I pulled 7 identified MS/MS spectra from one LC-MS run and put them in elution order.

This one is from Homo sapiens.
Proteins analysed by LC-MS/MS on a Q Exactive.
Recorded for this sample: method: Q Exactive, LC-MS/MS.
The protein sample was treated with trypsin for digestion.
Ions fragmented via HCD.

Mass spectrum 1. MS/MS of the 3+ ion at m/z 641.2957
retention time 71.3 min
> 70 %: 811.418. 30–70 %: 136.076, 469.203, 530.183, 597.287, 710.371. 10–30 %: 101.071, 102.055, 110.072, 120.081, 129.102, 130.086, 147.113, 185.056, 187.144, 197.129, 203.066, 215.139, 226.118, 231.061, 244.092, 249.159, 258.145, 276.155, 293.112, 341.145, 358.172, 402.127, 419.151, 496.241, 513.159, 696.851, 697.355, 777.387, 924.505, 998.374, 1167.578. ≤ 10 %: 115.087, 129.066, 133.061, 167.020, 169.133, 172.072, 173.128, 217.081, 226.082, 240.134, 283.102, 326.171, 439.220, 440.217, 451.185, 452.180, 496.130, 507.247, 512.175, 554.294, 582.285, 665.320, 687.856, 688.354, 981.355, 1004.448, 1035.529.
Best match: DDGNQPQDQITITGYEK (0.99)
Mods: none
Molecular formula: C80H124N22O33
Calculated monoisotopic mass: 1920.8701 Da
Protein's organism: Homo sapiens
Stretches of unproven order: G3-N4, P6-Q7, D8-Q9
Assigned peaks: {"y1 +K": 147.113, "y2 +E": 276.155, "y3 +Y": 439.220, "y4 +G": 496.241, "y5 +T": 597.287, "y6 +I": 710.371, "y7 +T": 811.418, "y8 +I": 924.505, "y10 +DQ": 1167.578, "y12 2+ +PQ": 696.851, "b2 +DD": 231.061, "b4 +GN": 402.127, "b5 +Q": 530.183, "b9": 998.374, "y1-H2O": 129.102, "y1-NH3": 130.086, "y2-H2O": 258.145, "y9-NH3": 1035.529, "y12-H2O 2+": 687.856, "b5-H2O": 512.175, "b5-NH3": 513.159, "b9-NH3": 981.355, "a2": 203.066, "internal GN": 172.072, "internal IT-CO": 187.144, "internal IT-H2O": 197.129, "internal IT": 215.139, "internal QP": 226.118, "internal QD": 244.092, "internal YE": 293.112, "internal PQD": 341.145, "internal TGYE": 451.185, "internal QPQD": 469.203, "internal PQDQI": 582.285, "imm Q": 101.071, "imm E": 102.055, "imm Y": 136.076, "y12-H2O 2+ isotope": 688.354, "y12 2+ isotope": 697.355}

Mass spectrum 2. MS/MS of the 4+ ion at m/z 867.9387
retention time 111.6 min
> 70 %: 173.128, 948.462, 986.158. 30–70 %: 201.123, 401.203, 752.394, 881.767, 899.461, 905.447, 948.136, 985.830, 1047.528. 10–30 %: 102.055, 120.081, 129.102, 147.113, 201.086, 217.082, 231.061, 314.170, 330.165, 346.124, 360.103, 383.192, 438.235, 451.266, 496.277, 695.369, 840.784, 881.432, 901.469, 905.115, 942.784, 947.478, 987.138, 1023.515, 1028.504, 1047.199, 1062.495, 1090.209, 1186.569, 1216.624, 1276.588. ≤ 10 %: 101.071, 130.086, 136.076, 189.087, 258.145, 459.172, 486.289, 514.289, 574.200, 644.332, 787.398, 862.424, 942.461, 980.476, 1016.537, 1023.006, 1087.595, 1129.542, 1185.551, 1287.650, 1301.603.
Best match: SIEALLEAGQARDAQDVQASQAEADQQQTRLK (0.90)
Mods: none
Molecular formula: C142H238N46O55
Calculated monoisotopic mass: 3467.7241 Da
Protein's organism: Homo sapiens
Stretches of unproven order: S1-I2, Q10-Q18, A19-Q21, Q26-L31
Assigned peaks: {"y1 +K": 147.113, "y7 2+": 451.266, "y8 +D": 1016.537, "y9 +A": 1087.595, "y10 +E": 1216.624, "y11 +A": 1287.650, "y11 2+": 644.332, "y14 2+ +ASQ": 787.398, "y23 3+": 862.424, "y24 3+ +G": 881.432, "y25 3+ +A": 905.115, "y26 3+ +E": 948.136, "y27 3+ +L": 985.830, "y28 3+ +L": 1023.515, "y29 3+ +A": 1047.199, "y30 3+ +E": 1090.209, "b2 +SI": 201.123, "b3 +E": 330.165, "b4 +A": 401.203, "b5 +L": 514.289, "b18 2+": 948.462, "y1-H2O": 129.102, "y1-NH3": 130.086, "b4-H2O": 383.192, "b5-H2O": 496.277, "a2": 173.128, "a5": 486.289, "internal EA": 201.086, "internal IEA": 314.170, "imm Q": 101.071, "imm E": 102.055, "y24 3+ isotope": 881.767, "y25 3+ isotope": 905.447, "y27 3+ isotope": 986.158, "y29 3+ isotope": 1047.528}

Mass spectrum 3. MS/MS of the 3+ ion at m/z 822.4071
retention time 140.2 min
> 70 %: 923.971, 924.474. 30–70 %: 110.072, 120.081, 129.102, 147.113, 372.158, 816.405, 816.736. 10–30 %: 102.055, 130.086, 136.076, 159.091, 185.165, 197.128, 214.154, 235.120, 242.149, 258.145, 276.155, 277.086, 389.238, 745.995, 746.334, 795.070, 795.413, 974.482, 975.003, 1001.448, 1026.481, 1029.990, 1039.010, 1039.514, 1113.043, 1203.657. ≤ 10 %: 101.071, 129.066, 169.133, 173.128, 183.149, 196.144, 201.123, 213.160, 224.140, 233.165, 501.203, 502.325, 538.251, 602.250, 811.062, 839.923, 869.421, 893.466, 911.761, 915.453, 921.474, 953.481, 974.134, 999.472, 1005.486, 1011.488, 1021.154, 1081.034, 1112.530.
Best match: QLM(+15.99)ETPANEMTPTRFAEIIEK (0.90)
Mods: oxidation on M3
Molecular formula: C106H173N27O36S2
Calculated monoisotopic mass: 2464.1978 Da
Protein's organism: Homo sapiens
Stretches of unproven order: Q1-L2, M3-E4, P6-A7, N8-T11, P12-E17
Assigned peaks: {"y1 +K": 147.113, "y2 +E": 276.155, "y3 +I": 389.238, "y4 +I": 502.325, "y10": 1203.657, "y14 2+": 839.923, "y16 2+ +PA": 923.971, "y17 2+ +T": 974.482, "y19 2+ +M(+15.99)E": 1112.530, "b2 +QL": 242.149, "y1-H2O": 129.102, "y1-NH3": 130.086, "y2-H2O": 258.145, "y16-NH3 2+": 915.453, "b2-H2O": 224.140, "b3-NH3": 372.158, "b4-NH3": 501.203, "b5-NH3": 602.250, "b18-H2O 2+": 1029.990, "a1": 101.071, "a2": 214.154, "p-H2O 3+": 816.405, "p-NH3 3+": 816.736, "internal M(+15.99)E": 277.086, "imm E": 102.055, "imm F": 120.081, "y16 2+ isotope": 924.474}

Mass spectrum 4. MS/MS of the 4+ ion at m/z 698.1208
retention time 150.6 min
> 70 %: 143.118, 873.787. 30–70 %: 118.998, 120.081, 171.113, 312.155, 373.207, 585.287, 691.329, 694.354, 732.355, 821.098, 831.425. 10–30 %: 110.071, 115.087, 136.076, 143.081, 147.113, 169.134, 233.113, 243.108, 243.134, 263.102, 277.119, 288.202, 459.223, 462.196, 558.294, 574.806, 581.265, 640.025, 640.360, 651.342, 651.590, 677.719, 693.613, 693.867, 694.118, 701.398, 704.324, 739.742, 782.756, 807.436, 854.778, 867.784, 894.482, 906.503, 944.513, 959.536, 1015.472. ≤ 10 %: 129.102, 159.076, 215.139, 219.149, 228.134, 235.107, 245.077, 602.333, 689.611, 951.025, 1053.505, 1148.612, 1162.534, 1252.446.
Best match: GLGTDEDAIISVLAYRNTAQRQEIR (0.90)
Mods: none
Molecular formula: C118H197N37O41
Calculated monoisotopic mass: 2788.4468 Da
Protein's organism: Homo sapiens
Stretches of unproven order: G1-L2, D7-A8, S11-R16, N17-Q20, R21-E23, I24-R25
Assigned peaks: {"y2 +IR": 288.202, "y5 +RQE": 701.398, "y9 2+": 558.294, "y15 3+": 602.333, "y16 2+ +I": 959.536, "y16 3+": 640.025, "y17 3+ +I": 677.719, "y19 3+ +DA": 739.742, "y20 3+ +E": 782.756, "y21 3+ +D": 821.098, "y22 3+ +T": 854.778, "y23 3+ +G": 873.787, "b2 +GL": 171.113, "b3 +G": 228.134, "y15-NH3 2+": 894.482, "y16-NH3 2+": 951.025, "a2": 143.118, "p-H2O 4+": 693.613, "p-NH3 4+": 693.867, "imm Y": 136.076, "y16 3+ isotope": 640.360, "p-NH3 4+ isotope": 694.118}

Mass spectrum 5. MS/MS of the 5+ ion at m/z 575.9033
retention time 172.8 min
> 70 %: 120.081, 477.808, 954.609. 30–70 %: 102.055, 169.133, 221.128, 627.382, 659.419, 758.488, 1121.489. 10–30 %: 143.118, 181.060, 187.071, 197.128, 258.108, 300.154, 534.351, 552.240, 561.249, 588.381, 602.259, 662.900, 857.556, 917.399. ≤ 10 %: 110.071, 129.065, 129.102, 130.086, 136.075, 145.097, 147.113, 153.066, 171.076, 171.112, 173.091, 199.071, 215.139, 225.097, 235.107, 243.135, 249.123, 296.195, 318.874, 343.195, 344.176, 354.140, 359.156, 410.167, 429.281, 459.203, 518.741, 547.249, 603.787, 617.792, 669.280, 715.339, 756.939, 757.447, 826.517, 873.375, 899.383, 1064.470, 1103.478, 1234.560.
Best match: TFSHELSDFGLESTAGEIPVVAIRTAK (0.99)
Mods: none
Molecular formula: C128H203N33O42
Calculated monoisotopic mass: 2874.4763 Da
Protein's organism: Homo sapiens
Stretches of unproven order: T1-F2, S3-E5, S7-D8, S13-T14, G16-E17, I23-A26
Assigned peaks: {"y1 +K": 147.113, "y5": 588.381, "y6 +A": 659.419, "y7 +V": 758.488, "y8 +V": 857.556, "y8 2+": 429.281, "y9 +P": 954.609, "y9 2+": 477.808, "y9 3+": 318.874, "y10 2+ +I": 534.351, "y12 2+ +GE": 627.382, "y13 2+ +A": 662.900, "y15 2+ +ST": 756.939, "b2 +TF": 249.123, "b5 +SHE": 602.259, "b6 +L": 715.339, "b8 +SD": 917.399, "b8 2+": 459.203, "b9 +F": 1064.470, "b10 +G": 1121.489, "b10 2+": 561.249, "b11 2+ +L": 617.792, "y1-H2O": 129.102, "y1-NH3": 130.086, "b8-H2O": 899.383, "b10-H2O": 1103.478, "b10-H2O 2+": 552.240, "a2": 221.128, "internal AG": 129.065, "internal GL-CO": 143.118, "internal TA-CO": 145.097, "internal PV-CO": 169.133, "internal GL": 171.112, "internal TA": 173.091, "internal GE": 187.071, "internal PV": 197.128, "internal EL-CO": 215.139, "internal SH": 225.097, "internal FS": 235.107, "internal EL": 243.135, "internal AGE": 258.108, "internal PVV": 296.195, "internal GLE": 300.154, "internal SHE": 354.140, "internal TAGE": 359.156, "imm E": 102.055, "imm H": 110.071, "imm F": 120.081, "y15 2+ isotope": 757.447}

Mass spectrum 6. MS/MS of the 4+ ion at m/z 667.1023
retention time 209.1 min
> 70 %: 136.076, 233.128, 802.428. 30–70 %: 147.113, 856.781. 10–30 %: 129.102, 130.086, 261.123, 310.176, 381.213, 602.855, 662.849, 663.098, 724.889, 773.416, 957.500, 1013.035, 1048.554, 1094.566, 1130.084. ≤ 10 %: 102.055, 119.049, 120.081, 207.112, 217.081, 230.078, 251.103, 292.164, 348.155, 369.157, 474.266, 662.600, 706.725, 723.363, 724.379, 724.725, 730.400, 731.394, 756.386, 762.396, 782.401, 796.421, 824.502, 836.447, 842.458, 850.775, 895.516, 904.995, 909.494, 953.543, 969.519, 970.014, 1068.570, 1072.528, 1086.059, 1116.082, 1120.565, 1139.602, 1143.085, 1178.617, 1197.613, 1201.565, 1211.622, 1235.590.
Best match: PYSEATARLIDDEVRILINDAYK (0.99)
Mods: none
Molecular formula: C118H189N31O39
Calculated monoisotopic mass: 2664.3759 Da
Protein's organism: Homo sapiens
Stretches of unproven order: T6-I10, D12-E13, V14-I16, I18-D20
Assigned peaks: {"y1 +K": 147.113, "y2 +Y": 310.176, "y3 +A": 381.213, "y6 +IND": 723.363, "y7 +L": 836.447, "y10 2+ +VRI": 602.855, "y12 2+ +DE": 724.889, "y13 2+ +D": 782.401, "y18 3+": 706.725, "y19 3+ +A": 730.400, "y20 3+ +E": 773.416, "y21 3+ +S": 802.428, "y22 3+ +Y": 856.781, "b2 +PY": 261.123, "b3 +S": 348.155, "b20 2+": 1143.085, "b20 3+": 762.396, "b21 2+ +A": 1178.617, "y1-H2O": 129.102, "y1-NH3": 130.086, "y2-H2O": 292.164, "a2": 233.128, "p-H2O 4+": 662.600, "p-NH3 4+": 662.849, "internal SE": 217.081, "internal ND": 230.078, "internal YS": 251.103, "imm E": 102.055, "imm Y": 136.076, "p-NH3 4+ isotope": 663.098}

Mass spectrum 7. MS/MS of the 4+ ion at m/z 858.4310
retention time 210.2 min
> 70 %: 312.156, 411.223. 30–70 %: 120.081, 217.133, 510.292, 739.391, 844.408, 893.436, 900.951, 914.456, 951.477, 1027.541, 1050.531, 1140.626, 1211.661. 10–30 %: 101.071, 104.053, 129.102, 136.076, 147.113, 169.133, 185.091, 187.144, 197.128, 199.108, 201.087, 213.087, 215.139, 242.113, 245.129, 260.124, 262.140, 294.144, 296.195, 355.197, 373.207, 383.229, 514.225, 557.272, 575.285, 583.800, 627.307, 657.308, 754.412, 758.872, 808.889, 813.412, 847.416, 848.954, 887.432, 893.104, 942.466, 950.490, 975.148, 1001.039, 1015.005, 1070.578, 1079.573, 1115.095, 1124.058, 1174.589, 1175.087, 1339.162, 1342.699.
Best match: DPVVVPFPTMTFAEVLATYGTDKPDTRFGMK (0.99)
Mods: none
Molecular formula: C157H240N36O46S2
Calculated monoisotopic mass: 3429.6989 Da
Protein's organism: Homo sapiens
Stretches of unproven order: D1-P2, P6-F7, P8-M10, T18-D22, P24-D25, T26-M30
Assigned peaks: {"y1 +K": 147.113, "y6": 739.391, "y8 +PD": 951.477, "y9 +K": 1079.573, "y14 2+": 808.889, "y15 2+ +A": 844.408, "y16 2+ +L": 900.951, "y17 2+ +V": 950.490, "y18 2+ +E": 1015.005, "y19 2+ +A": 1050.531, "y20 2+ +F": 1124.058, "y21 2+ +T": 1174.589, "y24 2+ +PTM": 1339.162, "y24 3+": 893.104, "b2 +DP": 213.087, "b3 +V": 312.156, "b4 +V": 411.223, "b5 +V": 510.292, "b7 +PF": 754.412, "y1-H2O": 129.102, "b3-H2O": 294.144, "a2": 185.091, "a4": 383.229, "internal PV-CO": 169.133, "internal PV": 197.128, "internal PT": 199.108, "internal AE": 201.087, "internal PF-CO": 217.133, "internal PF": 245.129, "internal PVV": 296.195, "imm M": 104.053, "imm F": 120.081, "imm Y": 136.076, "y24 3+ isotope": 893.436, "y21 2+ isotope": 1175.087}
Another precursor seems to contribute: GTTIMALLTSVLHDDK, charge 2, m/z 857.96; its peaks: b3 260.124, y2 262.140, b4 373.207, y4 514.225, b6 575.285, y5 627.307, y7 813.412, y8 914.456, y9 1027.541, y10 1140.626, y11 1211.661, y12 1342.699